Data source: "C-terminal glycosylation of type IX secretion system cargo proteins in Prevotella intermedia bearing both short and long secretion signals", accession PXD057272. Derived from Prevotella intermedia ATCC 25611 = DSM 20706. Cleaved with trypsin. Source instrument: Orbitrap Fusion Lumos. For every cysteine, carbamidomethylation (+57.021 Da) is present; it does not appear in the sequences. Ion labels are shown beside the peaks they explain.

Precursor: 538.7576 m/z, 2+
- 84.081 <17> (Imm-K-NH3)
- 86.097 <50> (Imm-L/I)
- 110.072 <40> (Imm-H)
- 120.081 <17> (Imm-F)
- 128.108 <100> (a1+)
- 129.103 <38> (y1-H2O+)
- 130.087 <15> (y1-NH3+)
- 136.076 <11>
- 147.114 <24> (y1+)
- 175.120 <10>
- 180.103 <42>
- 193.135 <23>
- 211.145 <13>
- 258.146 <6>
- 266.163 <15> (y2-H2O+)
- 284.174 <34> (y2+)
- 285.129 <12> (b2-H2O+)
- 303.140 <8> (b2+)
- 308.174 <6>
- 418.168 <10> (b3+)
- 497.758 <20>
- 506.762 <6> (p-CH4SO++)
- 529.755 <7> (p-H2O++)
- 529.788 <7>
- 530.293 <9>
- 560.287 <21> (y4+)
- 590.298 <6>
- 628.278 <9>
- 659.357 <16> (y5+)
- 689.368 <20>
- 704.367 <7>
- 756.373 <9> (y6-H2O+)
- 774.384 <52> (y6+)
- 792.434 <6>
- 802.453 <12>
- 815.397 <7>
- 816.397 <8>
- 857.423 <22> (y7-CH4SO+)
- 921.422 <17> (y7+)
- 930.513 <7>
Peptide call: [+42.0106]-IM[+15.9949]DVFEHK
Match confidence: favoured
Alternatives: n/a